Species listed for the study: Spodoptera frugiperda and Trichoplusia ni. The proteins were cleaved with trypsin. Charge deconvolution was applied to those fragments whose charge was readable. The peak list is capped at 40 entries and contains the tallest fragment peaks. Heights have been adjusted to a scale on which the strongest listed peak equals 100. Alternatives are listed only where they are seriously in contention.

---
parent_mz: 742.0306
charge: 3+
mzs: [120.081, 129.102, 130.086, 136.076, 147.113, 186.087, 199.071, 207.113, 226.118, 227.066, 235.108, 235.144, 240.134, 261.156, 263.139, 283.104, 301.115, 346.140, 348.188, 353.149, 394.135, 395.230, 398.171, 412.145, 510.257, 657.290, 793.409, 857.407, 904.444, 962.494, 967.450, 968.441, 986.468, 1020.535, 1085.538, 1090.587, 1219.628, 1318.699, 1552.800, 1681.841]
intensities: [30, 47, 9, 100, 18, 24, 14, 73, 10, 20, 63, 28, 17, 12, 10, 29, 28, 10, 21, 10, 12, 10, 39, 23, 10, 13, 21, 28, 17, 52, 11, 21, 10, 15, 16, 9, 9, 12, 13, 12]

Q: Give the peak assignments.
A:
ion	m/z
imm F	120.081
y1-H2O	129.102
y1-NH3	130.086
y1	147.113
b2-H2O	227.066
y2	261.156
int. DGQ	301.115
y3	348.188
b4-H2O	412.145
y8	962.494
y9	1090.587
y10	1219.628
y11	1318.699
y13	1552.800
y14	1681.841

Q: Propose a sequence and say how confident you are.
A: {"EDGQIESFVEKPQEFISNK": "near certain"}